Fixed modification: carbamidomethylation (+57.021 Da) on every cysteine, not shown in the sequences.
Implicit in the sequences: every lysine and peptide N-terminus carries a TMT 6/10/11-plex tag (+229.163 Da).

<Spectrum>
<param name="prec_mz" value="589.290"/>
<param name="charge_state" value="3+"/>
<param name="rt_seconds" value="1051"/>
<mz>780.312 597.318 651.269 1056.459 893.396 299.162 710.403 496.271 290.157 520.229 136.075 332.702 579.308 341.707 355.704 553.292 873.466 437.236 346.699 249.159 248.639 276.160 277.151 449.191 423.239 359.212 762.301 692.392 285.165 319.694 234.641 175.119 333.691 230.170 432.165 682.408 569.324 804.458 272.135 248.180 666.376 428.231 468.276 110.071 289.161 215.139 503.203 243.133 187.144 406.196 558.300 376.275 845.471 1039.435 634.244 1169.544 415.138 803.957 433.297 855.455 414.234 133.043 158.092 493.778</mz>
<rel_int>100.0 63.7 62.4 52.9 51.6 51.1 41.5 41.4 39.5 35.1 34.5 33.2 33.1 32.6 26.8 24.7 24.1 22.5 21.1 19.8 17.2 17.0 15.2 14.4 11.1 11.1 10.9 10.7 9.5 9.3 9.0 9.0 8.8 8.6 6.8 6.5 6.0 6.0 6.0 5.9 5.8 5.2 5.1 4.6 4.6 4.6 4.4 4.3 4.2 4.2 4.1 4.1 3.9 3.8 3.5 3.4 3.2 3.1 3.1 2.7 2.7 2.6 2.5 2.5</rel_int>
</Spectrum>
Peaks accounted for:
| m/z | ion |
|---|---|
| 175.12 | y1 |
| 289.16 | y2 |
| 449.19 | y3 |
| 520.23 | y4 |
| 651.27 | y5 |
| 780.31 | y6 |
| 893.40 | y7 |
| 1056.46 | y8 |
| 1169.54 | y9 |
| 359.21 | b1 |
| 496.27 | b2 |
| 248.64 | b2 2+ |
| 597.32 | b3 |
| 299.16 | b3 2+ |
| 710.40 | b4 |
| 355.70 | b4 2+ |
| 873.47 | b5 |
| 437.24 | b5 2+ |
| 493.78 | b6 2+ |
| 558.30 | b7 2+ |
| 158.09 | y1-NH3 |
| 272.14 | y2-NH3 |
| 432.17 | y3-NH3 |
| 503.20 | y4-NH3 |
| 634.24 | y5-NH3 |
| 762.30 | y6-H2O |
| 1039.44 | y8-NH3 |
| 579.31 | b3-H2O |
| 290.16 | b3-H2O 2+ |
| 692.39 | b4-H2O |
| 346.70 | b4-H2O 2+ |
| 855.46 | b5-H2O |
| 428.23 | b5-H2O 2+ |
| 468.28 | a2 |
| 569.32 | a3 |
| 682.41 | a4 |
| 845.47 | a5 |
| 187.14 | internal-TI-CO |
| 215.14 | internal-TI |
| 243.13 | internal-IE |
| 406.20 | internal-YIE |
| 110.07 | immonium H |
| 133.04 | immonium C(cam) |
| 136.08 | immonium Y |
| 230.17 | cleaved tag |
Sequence: EHTIYIEMACNR
Assignment confidence: 0.99
Theoretical neutral mass: 1764.8490 Da; Matched intensity: 80%; Backbone bonds with an ion: 11 of 11; Organism: Chaetomium thermophilum; Order not fixed by the main ion series: none

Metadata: Species sampled: Thermochaetoides thermophila. The sample: strain: CGMCC 3.17990; material: mycelium; medium: CCM medium; time: 3 days growth; temperature: 30, 50 and 55 °C mixed in one TMT set; fraction: 16. The peptides come from proteins digested with trypsin. Spectra were acquired by HCD fragmentation; the instrument was Q Exactive Plus.